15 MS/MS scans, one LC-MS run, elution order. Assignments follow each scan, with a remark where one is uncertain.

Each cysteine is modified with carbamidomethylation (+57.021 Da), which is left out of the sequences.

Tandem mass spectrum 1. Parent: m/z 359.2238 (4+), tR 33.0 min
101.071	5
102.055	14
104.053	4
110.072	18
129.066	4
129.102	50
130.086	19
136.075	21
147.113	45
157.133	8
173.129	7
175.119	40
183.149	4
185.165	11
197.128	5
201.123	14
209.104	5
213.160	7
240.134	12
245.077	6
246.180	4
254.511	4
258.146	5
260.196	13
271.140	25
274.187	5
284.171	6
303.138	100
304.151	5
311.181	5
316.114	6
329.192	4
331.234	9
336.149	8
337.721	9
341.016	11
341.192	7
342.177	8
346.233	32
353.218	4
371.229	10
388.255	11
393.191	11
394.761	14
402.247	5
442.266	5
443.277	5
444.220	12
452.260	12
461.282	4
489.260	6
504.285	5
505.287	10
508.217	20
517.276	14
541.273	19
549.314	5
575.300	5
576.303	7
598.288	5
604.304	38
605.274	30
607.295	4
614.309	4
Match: KPVLRPPPPPAHK - 80%
Annotated peaks: 147.113 y1 | 284.171 y2 | 452.260 y4 | 549.314 y5 | 346.233 b6²⁺ | 394.761 b7²⁺ | 129.102 y1-H2O | 130.086 y1-NH3 | 337.721 b6-NH3²⁺ | 110.072 imm H

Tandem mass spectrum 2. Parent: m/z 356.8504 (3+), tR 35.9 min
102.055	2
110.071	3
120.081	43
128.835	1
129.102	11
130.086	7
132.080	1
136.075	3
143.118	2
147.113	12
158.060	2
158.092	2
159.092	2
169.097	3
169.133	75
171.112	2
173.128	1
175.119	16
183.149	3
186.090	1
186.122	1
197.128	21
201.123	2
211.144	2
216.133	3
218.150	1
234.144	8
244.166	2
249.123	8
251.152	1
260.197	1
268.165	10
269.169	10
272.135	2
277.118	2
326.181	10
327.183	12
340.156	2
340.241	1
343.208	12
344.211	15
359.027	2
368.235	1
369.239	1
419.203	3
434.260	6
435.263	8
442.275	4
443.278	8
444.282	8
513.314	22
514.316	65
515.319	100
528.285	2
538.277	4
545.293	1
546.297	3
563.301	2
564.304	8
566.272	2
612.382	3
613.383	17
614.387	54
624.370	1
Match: none found

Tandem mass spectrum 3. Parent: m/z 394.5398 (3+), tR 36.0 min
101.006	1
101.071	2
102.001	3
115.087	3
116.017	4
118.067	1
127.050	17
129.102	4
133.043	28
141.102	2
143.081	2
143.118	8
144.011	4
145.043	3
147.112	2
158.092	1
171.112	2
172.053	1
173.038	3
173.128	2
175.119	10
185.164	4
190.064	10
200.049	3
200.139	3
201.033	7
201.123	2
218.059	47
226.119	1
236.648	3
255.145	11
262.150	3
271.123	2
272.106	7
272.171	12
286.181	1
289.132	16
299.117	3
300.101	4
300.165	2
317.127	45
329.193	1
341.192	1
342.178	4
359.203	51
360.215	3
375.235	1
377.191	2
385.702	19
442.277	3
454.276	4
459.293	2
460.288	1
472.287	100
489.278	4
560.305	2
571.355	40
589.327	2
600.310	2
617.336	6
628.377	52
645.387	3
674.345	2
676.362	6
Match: not identified

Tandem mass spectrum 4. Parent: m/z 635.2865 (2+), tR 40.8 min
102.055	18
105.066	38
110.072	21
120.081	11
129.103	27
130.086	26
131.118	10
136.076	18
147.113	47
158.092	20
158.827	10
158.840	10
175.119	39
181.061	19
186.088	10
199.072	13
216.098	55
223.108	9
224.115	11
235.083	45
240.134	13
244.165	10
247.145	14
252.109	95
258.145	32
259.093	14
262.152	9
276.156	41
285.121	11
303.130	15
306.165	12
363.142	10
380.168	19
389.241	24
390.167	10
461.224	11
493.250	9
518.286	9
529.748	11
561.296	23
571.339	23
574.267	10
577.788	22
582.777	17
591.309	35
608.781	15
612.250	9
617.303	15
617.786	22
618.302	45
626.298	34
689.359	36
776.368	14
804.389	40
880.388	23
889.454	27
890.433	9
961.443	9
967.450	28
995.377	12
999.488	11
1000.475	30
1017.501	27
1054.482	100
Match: SQSYDQGEISR - 95%
Chemical formula: C51H80N16O22
Calculated mass: 1268.5633 Da
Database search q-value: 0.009
Order not shown by the fragments: S1-Q2, G7-I9
Annotated peaks: 175.119 y1 | 262.152 y2 | 561.296 y5 | 689.359 y6 | 804.389 y7 | 967.450 y8 | 1054.482 y9 | 216.098 b2 | 303.130 b3 | 158.092 y1-NH3 | 199.072 b2-NH3 | 285.121 b3-H2O | 102.055 imm E | 136.076 imm Y
Probable co-eluting peptide: NHQLEEEIEK, charge 2, m/z 634.81; its peaks: 147.113 y1 | 252.109 b2 | 276.156 y2 | 380.168 b3 | 389.241 y3 | 493.250 b4 | 518.286 y4 | 776.368 y6 | 889.454 y7

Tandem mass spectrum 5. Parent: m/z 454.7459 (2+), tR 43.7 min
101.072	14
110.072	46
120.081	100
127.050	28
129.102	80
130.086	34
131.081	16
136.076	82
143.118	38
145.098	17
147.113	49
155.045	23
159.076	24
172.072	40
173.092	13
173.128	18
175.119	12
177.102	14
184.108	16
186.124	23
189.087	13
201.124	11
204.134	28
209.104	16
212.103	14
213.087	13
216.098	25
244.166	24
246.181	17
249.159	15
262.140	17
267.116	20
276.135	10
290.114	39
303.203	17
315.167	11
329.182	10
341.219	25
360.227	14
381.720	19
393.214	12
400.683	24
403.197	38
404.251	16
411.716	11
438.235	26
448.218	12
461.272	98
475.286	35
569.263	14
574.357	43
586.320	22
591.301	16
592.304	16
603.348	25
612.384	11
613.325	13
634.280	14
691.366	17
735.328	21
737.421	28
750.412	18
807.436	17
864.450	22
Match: TGFQATVGK - 99%
Chemical formula: C40H65N11O13
Calculated mass: 907.4763 Da
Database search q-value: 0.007
Order not shown by the fragments: none
Annotated peaks: 147.113 y1 | 204.134 y2 | 303.203 y3 | 404.251 y4 | 475.286 y5 | 603.348 y6 | 750.412 y7 | 807.436 y8 | 159.076 b2 | 129.102 y1-H2O | 130.086 y1-NH3 | 186.124 y2-H2O | 586.320 y6-NH3 | 131.081 a2 | 329.182 internal ATVG | 448.218 internal FQAT | 101.072 imm Q | 120.081 imm F

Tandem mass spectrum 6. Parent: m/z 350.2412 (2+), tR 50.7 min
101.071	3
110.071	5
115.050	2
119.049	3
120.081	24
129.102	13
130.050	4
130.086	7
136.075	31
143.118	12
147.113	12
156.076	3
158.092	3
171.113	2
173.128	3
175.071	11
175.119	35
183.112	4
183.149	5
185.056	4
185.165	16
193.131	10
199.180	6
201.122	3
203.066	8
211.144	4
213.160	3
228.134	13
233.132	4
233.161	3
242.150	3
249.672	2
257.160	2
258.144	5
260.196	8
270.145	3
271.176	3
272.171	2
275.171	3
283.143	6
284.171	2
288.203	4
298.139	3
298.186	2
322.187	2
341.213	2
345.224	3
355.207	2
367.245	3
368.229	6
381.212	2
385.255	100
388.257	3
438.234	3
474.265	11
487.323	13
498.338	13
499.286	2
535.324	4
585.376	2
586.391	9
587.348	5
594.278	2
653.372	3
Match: no peptide assigned

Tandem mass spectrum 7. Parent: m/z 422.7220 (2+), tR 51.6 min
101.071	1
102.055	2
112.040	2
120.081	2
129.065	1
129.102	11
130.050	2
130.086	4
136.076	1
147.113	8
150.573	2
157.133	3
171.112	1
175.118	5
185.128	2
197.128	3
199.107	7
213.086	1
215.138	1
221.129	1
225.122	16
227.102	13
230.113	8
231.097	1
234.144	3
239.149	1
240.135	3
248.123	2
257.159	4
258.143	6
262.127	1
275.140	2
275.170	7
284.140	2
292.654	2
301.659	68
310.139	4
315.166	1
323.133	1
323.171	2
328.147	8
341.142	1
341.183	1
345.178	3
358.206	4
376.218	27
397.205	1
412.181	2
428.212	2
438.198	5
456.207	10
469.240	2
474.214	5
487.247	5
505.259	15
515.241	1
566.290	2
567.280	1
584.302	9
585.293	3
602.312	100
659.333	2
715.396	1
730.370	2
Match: (ac)-SIPETQK - 95%
Chemical formula: C36H61N9O14
Calculated mass: 843.4338 Da
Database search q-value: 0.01
Order not shown by the fragments: none
Annotated peaks: 147.113 y1 | 275.170 y2 | 376.218 y3 | 505.259 y4 | 602.312 y5 | 301.659 y5²⁺ | 715.396 y6 | 358.206 y6²⁺ | 130.050 b1 | 129.102 y1-H2O | 130.086 y1-NH3 | 257.159 y2-H2O | 258.143 y2-NH3 | 487.247 y4-H2O | 584.302 y5-H2O | 292.654 y5-H2O²⁺ | 225.122 b2-H2O | 102.055 a1 | 215.138 a2 | 199.107 internal PE-CO | 213.086 internal ET-H2O | 227.102 internal PE | 230.113 internal TQ | 231.097 internal ET | 310.139 internal PET-H2O | 328.147 internal PET | 456.207 internal PETQ | 101.071 imm Q

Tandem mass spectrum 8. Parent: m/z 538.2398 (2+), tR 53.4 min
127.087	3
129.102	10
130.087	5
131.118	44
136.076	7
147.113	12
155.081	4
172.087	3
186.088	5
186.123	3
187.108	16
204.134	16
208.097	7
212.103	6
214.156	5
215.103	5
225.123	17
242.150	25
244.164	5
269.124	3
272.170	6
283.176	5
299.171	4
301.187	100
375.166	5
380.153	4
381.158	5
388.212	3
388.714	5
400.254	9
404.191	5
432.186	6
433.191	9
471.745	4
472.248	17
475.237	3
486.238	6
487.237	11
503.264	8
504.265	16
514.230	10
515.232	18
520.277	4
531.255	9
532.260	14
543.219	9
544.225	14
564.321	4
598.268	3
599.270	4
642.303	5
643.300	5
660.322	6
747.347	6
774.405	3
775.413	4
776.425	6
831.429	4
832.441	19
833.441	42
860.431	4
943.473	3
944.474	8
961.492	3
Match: no peptide assigned

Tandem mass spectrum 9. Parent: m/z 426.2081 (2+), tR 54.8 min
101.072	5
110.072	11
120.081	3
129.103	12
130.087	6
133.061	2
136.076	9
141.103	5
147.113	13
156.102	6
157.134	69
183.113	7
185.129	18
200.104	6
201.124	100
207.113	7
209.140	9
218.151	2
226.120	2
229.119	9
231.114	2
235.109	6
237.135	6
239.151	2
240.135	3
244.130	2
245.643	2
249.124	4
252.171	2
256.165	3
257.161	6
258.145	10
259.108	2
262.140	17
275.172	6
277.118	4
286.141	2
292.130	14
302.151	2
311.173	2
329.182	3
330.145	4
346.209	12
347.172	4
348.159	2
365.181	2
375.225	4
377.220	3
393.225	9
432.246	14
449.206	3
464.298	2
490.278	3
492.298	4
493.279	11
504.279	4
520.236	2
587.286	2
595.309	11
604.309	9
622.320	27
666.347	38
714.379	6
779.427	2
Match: none found

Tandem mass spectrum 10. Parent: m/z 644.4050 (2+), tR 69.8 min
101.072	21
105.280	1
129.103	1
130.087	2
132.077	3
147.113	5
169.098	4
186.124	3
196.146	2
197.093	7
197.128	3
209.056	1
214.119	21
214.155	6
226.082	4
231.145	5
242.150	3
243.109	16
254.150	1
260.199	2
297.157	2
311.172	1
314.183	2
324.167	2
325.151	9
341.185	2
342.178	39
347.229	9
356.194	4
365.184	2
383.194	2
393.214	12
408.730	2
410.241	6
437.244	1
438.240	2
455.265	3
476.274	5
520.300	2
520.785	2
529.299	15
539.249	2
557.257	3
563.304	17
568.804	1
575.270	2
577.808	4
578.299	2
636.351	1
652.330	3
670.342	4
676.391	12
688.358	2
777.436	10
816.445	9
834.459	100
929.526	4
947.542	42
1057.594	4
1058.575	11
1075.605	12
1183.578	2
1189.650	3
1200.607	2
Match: no reliable match

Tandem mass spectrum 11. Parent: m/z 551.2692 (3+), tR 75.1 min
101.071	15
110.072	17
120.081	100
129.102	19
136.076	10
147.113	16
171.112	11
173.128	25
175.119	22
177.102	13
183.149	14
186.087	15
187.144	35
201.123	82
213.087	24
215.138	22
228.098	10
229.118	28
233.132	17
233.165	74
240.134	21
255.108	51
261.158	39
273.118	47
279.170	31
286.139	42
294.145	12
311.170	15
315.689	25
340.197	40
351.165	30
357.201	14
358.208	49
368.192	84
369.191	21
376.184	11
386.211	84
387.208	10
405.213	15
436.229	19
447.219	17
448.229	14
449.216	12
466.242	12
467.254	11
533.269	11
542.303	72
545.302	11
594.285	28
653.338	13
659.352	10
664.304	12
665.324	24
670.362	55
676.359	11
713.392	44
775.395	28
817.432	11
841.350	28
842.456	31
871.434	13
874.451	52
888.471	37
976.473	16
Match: no reliable match

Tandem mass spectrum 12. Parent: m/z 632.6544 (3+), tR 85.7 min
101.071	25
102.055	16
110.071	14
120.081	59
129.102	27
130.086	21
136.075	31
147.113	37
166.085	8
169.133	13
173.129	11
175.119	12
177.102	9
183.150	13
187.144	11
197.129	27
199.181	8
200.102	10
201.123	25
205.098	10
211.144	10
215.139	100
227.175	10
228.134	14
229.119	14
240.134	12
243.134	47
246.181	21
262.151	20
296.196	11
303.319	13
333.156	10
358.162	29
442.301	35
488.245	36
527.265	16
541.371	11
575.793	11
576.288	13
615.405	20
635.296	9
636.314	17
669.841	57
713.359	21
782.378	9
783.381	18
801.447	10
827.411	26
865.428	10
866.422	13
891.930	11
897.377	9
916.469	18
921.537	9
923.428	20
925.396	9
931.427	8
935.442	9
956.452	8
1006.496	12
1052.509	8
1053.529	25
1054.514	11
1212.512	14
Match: unidentified

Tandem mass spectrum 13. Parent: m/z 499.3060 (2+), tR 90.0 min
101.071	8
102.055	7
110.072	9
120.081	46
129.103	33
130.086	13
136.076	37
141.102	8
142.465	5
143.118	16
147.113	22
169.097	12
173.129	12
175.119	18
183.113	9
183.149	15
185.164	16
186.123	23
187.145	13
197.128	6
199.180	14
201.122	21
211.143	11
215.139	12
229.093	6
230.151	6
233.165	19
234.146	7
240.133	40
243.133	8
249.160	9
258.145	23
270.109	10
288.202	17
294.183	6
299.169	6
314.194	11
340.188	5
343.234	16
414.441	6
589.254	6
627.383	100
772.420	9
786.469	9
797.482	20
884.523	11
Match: LSGIPIELR - 85%
Chemical formula: C45H80N12O13
Calculated mass: 996.5968 Da
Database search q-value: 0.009
Order not shown by the fragments: P5-E7
Annotated peaks: 175.119 y1 | 288.202 y2 | 627.383 y5 | 314.194 y5²⁺ | 797.482 y7 | 884.523 y8 | 201.122 b2 | 258.145 b3 | 183.113 b2-H2O | 240.133 b3-H2O | 173.129 a2 | 230.151 a3 | 340.188 internal PIE | 102.055 imm E

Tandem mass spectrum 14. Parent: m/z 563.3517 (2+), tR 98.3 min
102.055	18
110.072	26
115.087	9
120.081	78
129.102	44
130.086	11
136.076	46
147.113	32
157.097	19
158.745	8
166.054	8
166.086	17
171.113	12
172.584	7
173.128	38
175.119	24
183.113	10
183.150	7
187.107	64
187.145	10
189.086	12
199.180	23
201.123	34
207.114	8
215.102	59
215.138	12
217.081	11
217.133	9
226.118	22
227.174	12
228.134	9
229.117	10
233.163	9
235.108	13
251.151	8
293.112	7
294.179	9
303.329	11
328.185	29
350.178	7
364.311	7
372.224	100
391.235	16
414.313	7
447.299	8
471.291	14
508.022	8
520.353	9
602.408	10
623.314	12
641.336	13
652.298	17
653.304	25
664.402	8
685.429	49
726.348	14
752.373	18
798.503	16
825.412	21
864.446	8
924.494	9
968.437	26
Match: DVLLTIVPQK - 85%
Chemical formula: C52H92N12O15
Calculated mass: 1124.6805 Da
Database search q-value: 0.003
Order not shown by the fragments: D1-V2, T5-I6, P8-Q9
Annotated peaks: 147.113 y1 | 372.224 y3 | 471.291 y4 | 685.429 y6 | 798.503 y7 | 215.102 b2 | 328.185 b3 | 129.102 y1-H2O | 130.086 y1-NH3 | 447.299 y8-H2O²⁺ | 187.107 a2

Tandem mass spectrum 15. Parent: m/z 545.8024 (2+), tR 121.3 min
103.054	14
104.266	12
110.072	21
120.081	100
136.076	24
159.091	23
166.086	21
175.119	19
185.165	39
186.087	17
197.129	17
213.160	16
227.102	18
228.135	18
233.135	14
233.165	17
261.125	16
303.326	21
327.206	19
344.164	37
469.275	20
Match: no reliable match

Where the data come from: Digestion protease: trypsin. Fragmentation | HCD.